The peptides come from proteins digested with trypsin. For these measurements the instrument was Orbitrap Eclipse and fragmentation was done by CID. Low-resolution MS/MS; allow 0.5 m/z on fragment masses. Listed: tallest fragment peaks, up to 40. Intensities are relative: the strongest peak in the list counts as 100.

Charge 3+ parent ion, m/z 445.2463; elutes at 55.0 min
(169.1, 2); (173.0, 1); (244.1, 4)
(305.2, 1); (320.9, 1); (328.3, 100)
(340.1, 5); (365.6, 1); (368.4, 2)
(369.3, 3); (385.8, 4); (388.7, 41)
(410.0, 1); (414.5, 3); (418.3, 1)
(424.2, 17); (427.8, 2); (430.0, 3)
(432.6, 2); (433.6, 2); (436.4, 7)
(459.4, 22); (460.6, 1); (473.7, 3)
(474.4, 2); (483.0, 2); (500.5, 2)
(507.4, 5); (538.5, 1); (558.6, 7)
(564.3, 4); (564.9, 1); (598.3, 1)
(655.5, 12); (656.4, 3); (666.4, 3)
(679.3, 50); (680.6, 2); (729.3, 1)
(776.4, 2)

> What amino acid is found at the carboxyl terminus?
R, that is, arginine.

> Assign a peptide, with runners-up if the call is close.
[+304.2071]-MAGDPVANVR
Conf.: 99%
Close rivals: none

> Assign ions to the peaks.
- y4, 459.4
- y5, 558.6
- y6, 655.5
- y6^2, 328.3
- y7^2, 385.8
- y8^2, 414.5
- b1, 436.4
- b2, 507.4
- b3, 564.3
- b4, 679.3
- b5, 776.4
- b5^2, 388.7
- y6 isotope, 656.4

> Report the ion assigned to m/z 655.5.
The peak at m/z 655.5 is y6: the last 6 residues (PVANVR), charge 1+.

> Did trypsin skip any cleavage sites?
None were missed.

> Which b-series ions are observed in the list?
b1, b2, b3, b4 and b5.

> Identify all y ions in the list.
y4, y5, y6, y7 and y8.